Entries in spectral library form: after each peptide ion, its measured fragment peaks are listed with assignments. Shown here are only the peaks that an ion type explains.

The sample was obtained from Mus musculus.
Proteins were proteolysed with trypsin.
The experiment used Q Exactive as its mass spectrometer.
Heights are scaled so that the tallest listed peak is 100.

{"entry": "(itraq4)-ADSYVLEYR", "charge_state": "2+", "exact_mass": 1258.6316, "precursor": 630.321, "MZ": [112.087,136.076,145.108,158.093,175.119,188.151,216.146,321.155,331.173,338.182,350.170,400.194,418.204,553.273,563.256,580.310,581.269,621.315,679.380,680.336,793.421,842.440,922.465,929.472,1044.499], "int": [8.8,41.4,56.9,28.2,100.0,21.0,15.7,25.8,32.5,84.9,8.2,13.2,20.5,25.6,28.8,13.6,41.0,10.2,16.5,45.3,12.4,15.5,10.6,64.9,42.1], "assignment": ["R-NH3 immonium","Y immonium","cleaved tag","y1-NH3","y1","a1","b1","y2-NH3","b2","y2","internal-SYV","b3-H2O","b3","a4","b4-H2O","y4","b4","precursor-H2O^2","y5","b5","b6","y6","b7","y7","y8"]}
Estimated probability: 99%